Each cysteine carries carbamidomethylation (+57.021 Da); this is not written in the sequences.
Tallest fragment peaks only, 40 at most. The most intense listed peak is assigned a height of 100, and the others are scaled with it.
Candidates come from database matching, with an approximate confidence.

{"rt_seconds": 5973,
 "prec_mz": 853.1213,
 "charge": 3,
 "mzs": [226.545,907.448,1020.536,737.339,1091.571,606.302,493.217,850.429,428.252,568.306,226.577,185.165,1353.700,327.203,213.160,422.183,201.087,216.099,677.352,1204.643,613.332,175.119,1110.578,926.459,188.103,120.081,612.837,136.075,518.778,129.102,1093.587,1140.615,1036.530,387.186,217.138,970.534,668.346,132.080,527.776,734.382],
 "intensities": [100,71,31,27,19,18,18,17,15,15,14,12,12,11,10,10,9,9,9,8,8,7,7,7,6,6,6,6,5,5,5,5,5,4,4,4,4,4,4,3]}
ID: VINTPGANSISVAELAIGLMIACSR, 99%
Modified residues: only the fixed ones | Chemical formula: C109H189N31O35S2 | Precursor mass error: +0.7 ppm | Matched intensity: 58% | Bonds covered: 13 of 24 | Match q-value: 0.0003 | Order not shown by the fragments: V1-I2, P5-E14, C23-S24
Peak assignments:
175.119  y1
185.165  a2
188.103  internal-NT-CO
201.087  internal-AE
213.160  b2
216.099  internal-NT
327.203  b3
387.186  internal-SVAE
422.183  y3
428.252  b4
493.217  y4
606.302  y5
737.339  y6
850.429  y7
907.448  y8
1020.536  y9
1091.571  y10
1204.643  y11
1353.700  b14

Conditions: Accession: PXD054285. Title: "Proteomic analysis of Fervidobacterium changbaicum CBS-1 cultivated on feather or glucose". The material is from Fervidobacterium changbaicum. Proteins were digested with trypsin. What were the spectra measured on? Orbitrap Exploris 480.